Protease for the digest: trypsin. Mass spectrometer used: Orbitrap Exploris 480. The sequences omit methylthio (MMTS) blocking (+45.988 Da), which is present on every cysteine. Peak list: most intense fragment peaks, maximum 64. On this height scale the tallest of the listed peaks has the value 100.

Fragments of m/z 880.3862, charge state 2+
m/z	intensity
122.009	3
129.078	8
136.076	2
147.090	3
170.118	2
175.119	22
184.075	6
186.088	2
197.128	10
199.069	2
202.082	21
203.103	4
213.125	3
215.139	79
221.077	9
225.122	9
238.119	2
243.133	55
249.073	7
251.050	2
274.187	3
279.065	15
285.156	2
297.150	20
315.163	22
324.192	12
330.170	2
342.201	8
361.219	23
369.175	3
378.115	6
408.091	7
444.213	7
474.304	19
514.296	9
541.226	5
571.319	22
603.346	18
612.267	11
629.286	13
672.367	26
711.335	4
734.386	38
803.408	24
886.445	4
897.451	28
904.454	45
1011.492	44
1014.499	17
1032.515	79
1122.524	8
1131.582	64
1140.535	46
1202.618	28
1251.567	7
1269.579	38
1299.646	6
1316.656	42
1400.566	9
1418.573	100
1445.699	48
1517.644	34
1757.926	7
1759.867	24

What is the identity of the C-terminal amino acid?
R, that is, arginine.

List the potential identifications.
1) EIVCEENYMEISVR - 99%

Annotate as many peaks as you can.
y1 at 175.119 | y2 at 274.187 | y3 at 361.219 | y4 at 474.304 | y5 at 603.346 | y6 at 734.386 | y7 at 897.451 | y8 at 1011.492 | y9 at 1140.535 | y10 at 1269.579 | y11 at 1418.573 | y12 at 1517.644 | b2 at 243.133 | b3 at 342.201 | y9-H2O at 1122.524 | y10-H2O at 1251.567 | y11-H2O at 1400.566 | b2-H2O at 225.122 | b3-H2O at 324.192 | a2 at 215.139 | internal VC-CO at 221.077 | internal VC at 249.073 | internal VCE at 378.115 | internal CEE at 408.091 | immonium Y at 136.076

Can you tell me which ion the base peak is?
That peak, m/z 1418.573, is y11: the last 11 residues (CEENYMEISVR), charge 1+.